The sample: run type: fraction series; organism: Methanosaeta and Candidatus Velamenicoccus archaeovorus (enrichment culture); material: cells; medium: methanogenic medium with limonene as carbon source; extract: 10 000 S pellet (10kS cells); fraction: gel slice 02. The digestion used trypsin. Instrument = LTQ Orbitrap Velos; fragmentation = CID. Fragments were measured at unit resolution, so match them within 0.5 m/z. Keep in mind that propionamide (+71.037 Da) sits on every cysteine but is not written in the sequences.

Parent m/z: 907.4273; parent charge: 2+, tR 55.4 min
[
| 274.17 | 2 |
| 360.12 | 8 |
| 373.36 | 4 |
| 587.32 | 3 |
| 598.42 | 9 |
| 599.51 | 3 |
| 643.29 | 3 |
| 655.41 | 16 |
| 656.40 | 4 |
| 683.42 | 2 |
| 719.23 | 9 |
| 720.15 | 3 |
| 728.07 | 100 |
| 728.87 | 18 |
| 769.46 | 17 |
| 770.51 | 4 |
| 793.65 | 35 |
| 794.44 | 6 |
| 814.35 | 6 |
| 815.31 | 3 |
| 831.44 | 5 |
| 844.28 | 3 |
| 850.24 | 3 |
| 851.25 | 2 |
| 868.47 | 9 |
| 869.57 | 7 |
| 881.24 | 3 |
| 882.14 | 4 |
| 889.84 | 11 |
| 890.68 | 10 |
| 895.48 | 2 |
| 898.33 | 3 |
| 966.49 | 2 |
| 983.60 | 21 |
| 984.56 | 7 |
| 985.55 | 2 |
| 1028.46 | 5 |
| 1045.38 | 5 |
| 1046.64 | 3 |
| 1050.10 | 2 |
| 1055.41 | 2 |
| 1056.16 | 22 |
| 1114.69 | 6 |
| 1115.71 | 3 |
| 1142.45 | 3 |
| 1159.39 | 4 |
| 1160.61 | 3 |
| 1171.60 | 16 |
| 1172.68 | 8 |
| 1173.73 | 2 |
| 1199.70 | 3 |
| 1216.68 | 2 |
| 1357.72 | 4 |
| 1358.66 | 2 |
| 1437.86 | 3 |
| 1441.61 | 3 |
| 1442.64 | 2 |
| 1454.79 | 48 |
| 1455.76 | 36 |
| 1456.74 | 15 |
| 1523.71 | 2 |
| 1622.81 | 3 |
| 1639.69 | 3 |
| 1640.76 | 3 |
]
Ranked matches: {"NNMPWGMDVNGPGAVVR": "99%"}
Modifications: none; Formula: C77H120N24O23S2; Precursor error: +0.0 ppm; Matched intensity: 74%; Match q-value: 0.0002; Precursor neutral mass: 1812.840 Da
Fragment ions: 274.17 y2; 360.12 b3; 373.36 y3; 598.42 y6; 599.51 y6 13C; 643.29 b5; 655.41 y7; 656.40 y7 13C; 683.42 b6-17; 728.07 y14^2; 769.46 y8; 770.51 y8 13C; 793.65 y15^2; 814.35 b7-17; 815.31 b7-17 13C; 831.44 b7; 868.47 y9; 966.49 y10-17; 983.60 y10; 984.56 y10 13C; 1028.46 b9-17; 1045.38 b9; 1114.69 y11; 1115.71 y11 13C; 1142.45 b10-17; 1159.39 b10; 1171.60 y12; 1172.68 y12 13C; 1357.72 y13; 1358.66 y13 13C; 1441.61 b14; 1442.64 b14 13C; 1454.79 y14; 1455.76 y14 13C; 1523.71 b15-17; 1622.81 b16-17; 1639.69 b16; 1640.76 b16 13C